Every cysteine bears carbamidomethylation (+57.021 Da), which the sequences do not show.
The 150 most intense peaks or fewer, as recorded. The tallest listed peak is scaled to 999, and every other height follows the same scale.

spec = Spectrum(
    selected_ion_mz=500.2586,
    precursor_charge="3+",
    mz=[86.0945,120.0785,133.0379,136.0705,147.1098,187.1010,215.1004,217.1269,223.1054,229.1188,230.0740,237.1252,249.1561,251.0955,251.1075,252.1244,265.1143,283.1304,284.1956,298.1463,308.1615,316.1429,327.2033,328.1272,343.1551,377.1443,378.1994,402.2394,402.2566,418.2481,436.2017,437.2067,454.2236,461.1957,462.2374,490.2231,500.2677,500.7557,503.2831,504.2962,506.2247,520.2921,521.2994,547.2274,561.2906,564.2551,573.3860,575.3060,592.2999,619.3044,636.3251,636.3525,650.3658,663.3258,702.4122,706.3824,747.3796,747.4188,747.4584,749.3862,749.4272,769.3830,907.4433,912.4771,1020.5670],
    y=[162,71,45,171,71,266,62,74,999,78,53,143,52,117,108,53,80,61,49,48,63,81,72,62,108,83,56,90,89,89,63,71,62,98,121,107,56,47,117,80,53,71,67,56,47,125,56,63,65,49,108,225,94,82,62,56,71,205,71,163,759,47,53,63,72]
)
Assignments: 402.2394 y4, 503.2831 y5 +T, 650.3658 y6 +F, 747.4188 y7 +P, 907.4433 y8 +C, 454.2236 y8^2+, 215.1004 b2 +DV, 592.2999 b5 +TYI, 461.1957 b4-H2O, 86.0945 imm. L/I, 120.0785 imm. F
Rank 1: DVTYICPFTGAVR (probable)
PTMs: only the fixed ones
Molecular formula: C67H103N17O20S
Theoretical neutral mass: 1497.7286 Da
Precursor error: +16.9 ppm
Bond coverage: 6 of 12
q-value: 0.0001
Protein's organism: Homo sapiens
Residues whose order the peaks leave open: D1-V2, T3-I5, G10-R13

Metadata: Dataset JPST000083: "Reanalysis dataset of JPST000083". The biological material was derived from Homo sapiens. Experimental condition: strain: 414C2 induced pluripotent stem cell line; material: cells. Peptides were produced with trypsin as the protease. For these measurements the instrument was TripleTOF 5600.